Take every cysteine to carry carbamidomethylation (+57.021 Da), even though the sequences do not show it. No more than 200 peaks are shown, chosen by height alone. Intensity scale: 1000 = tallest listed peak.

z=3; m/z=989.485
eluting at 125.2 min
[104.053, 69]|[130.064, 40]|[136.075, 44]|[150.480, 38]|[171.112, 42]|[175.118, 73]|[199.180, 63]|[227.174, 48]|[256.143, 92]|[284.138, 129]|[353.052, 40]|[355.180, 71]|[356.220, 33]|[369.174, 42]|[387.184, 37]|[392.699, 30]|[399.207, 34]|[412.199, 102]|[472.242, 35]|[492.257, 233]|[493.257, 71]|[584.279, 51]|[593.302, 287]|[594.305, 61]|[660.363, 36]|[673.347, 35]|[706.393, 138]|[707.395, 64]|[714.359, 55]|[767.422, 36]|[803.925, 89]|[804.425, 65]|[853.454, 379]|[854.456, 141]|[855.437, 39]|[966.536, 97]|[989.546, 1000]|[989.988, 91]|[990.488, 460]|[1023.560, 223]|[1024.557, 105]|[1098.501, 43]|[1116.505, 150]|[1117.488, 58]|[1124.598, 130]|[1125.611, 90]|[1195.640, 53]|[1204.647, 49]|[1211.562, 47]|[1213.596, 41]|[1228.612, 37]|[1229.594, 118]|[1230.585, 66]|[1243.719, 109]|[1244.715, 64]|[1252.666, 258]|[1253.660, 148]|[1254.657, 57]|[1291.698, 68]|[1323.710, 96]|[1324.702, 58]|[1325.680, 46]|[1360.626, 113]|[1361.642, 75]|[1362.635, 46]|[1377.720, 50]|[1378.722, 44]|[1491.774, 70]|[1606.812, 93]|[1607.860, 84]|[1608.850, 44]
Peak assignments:
m/z 104.053: M immonium
m/z 136.075: Y immonium
m/z 171.112: int. GI
m/z 175.118: y1
m/z 199.180: a2
m/z 227.174: b2
m/z 256.143: int. PW-CO
m/z 284.138: int. PW
m/z 356.220: b3
m/z 387.184: int. SGEI
m/z 412.199: int. PWAG
m/z 492.257: y4
m/z 493.257: y4 isotope
m/z 584.279: int. PWAGAT
m/z 593.302: y5
m/z 594.305: y5 isotope
m/z 706.393: y6
m/z 707.395: y6 isotope
m/z 714.359: b7
m/z 803.925: y15²⁺
m/z 804.425: y15²⁺ isotope
m/z 853.454: y7
m/z 854.456: y7 isotope
m/z 966.536: y8
m/z 1023.560: y9
m/z 1024.557: y9 isotope
m/z 1098.501: b11-H2O
m/z 1116.505: b11
m/z 1124.598: y10
m/z 1125.611: y10 isotope
m/z 1195.640: y11
m/z 1211.562: b12-H2O
m/z 1229.594: b12
m/z 1252.666: y12
m/z 1253.660: y12 isotope
m/z 1254.657: y12 2nd isotope
m/z 1323.710: y13
m/z 1360.626: b13
m/z 1491.774: y14-H2O
m/z 1606.812: y15
Potential peptides:
#1 LIESAAEESGEIMPWAGATGIFITPGYR | 0.90
Calculated monoisotopic mass: 2965.4532 Da; Intensity explained: 59%; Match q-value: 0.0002; Observed mass: 2965.433 Da; Order not shown by the fragments: S4-E7, E8-E11, P14-W15, P25-Y27

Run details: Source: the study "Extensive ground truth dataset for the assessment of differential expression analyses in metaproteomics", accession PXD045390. The enzyme used for digestion was trypsin. Instrument = Orbitrap Exploris 480; fragmentation = HCD.